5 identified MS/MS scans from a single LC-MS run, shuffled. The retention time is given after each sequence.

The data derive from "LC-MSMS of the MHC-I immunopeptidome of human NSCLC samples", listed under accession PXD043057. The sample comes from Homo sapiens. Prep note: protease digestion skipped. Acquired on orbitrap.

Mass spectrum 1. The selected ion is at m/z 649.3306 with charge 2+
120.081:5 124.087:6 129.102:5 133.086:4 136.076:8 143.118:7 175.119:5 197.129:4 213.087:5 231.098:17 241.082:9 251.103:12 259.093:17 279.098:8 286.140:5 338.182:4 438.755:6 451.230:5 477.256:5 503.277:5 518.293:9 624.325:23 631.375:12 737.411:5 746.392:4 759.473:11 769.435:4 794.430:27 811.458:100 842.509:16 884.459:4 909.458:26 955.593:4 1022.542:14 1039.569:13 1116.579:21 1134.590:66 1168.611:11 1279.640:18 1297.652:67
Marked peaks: 338.18 = y2, 811.46 = y6, 1039.57 = y8, 1168.61 = y9, 259.09 = b2, 1116.58 = b9, 477.26 = y3-NH3, 624.33 = y4-NH3, 737.41 = y5-NH3, 794.43 = y6-NH3, 909.46 = y7-NH3, 1022.54 = y8-NH3, 241.08 = b2-H2O, 231.10 = a2, 1297.65 = parent, 286.14 = internal-LDG, 120.08 = imm(F), 136.08 = imm(Y)
Hits:
1) EELDGLFRRY (99%)
Eluted at 59.1 min

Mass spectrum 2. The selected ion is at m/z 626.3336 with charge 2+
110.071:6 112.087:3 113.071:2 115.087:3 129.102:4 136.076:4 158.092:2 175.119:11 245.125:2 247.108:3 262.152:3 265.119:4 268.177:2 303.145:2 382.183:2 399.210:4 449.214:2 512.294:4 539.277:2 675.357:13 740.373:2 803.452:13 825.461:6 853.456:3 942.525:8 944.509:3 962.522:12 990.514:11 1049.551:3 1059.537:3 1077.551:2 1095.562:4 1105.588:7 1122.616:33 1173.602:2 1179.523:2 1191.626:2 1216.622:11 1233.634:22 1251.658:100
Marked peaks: 175.12 = y1, 262.15 = y2, 399.21 = y3, 512.29 = y4, 675.36 = y5, 803.45 = y6, 1122.62 = y8, 449.21 = b3, 740.37 = b5, 853.46 = b6, 990.51 = b7, 1077.55 = b8, 539.28 = b8(2+), 158.09 = y1-NH3, 245.13 = y2-NH3, 382.18 = y3-NH3, 942.53 = y7-NH3, 1105.59 = y8-NH3, 1059.54 = b8-H2O, 265.12 = a2, 825.46 = a6, 962.52 = a7, 1049.55 = a8, 1251.66 = parent, 110.07 = imm(H), 112.09 = imm(R-NH3), 136.08 = imm(Y)
Hits:
1) EYRKYIHSR (99%)
Eluted at 15.1 min

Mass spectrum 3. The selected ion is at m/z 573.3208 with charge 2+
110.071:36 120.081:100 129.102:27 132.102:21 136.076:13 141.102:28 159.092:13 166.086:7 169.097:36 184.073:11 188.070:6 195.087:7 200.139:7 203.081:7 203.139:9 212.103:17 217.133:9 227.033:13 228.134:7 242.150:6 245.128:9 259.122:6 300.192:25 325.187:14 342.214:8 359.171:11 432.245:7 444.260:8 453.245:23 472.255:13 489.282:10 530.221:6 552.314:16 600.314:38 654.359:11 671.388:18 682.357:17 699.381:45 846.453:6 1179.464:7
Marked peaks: 132.10 = y1, 203.14 = y2, 300.19 = y3, 245.13 = b2, 359.17 = b3, 472.26 = b4, 600.31 = b5, 699.38 = b6, 846.45 = b7, 682.36 = b6-NH3, 217.13 = a2, 444.26 = a4, 671.39 = a6, 141.10 = internal-PA-CO, 169.10 = internal-PA, 200.14 = internal-NL-CO, 212.10 = internal-PN, 228.13 = internal-NL, 242.15 = internal-LQ, 325.19 = internal-PNL, 453.25 = internal-PNLQ, 552.31 = internal-PNLQV, 120.08 = imm(F)
Hits:
1) FPNLQVFPAL (99%)
Eluted at 87.5 min

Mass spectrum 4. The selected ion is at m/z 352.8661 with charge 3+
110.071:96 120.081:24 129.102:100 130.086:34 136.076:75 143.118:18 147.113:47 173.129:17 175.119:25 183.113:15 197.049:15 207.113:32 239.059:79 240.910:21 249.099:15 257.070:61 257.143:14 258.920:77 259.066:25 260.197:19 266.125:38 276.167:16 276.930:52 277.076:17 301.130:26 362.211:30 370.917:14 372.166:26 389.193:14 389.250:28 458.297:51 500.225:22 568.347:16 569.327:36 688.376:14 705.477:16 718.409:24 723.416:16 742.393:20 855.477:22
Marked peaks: 147.11 = y1, 260.20 = y2, 458.30 = y4, 723.42 = y6, 362.21 = y6(2+), 129.10 = y1-H2O, 130.09 = y1-NH3, 568.35 = y5-H2O, 569.33 = y5-NH3, 143.12 = a2, 372.17 = internal-AYH, 500.23 = internal-AYHQ, 110.07 = imm(H), 136.08 = imm(Y)
Hits:
1) VAYHQPTLK (99%)
Eluted at 26.1 min

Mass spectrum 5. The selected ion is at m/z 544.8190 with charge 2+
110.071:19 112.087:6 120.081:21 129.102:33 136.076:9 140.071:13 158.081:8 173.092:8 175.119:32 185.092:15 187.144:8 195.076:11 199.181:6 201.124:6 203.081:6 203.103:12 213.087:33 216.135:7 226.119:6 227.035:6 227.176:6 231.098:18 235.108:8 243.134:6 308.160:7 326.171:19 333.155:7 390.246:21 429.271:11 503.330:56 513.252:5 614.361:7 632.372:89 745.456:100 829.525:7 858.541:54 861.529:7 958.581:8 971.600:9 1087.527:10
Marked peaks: 175.12 = y1, 390.25 = y3, 503.33 = y4, 632.37 = y5, 745.46 = y6, 858.54 = y7, 231.10 = b2, 614.36 = y5-H2O, 213.09 = b2-H2O, 326.17 = b3-H2O, 203.10 = a2, 199.18 = internal-LL-CO, 201.12 = internal-IS, 216.14 = internal-SK, 227.18 = internal-LL, 243.13 = internal-LE, 112.09 = imm(R-NH3)
Hits:
1) ETLLEISKR (99%)
Eluted at 41.2 min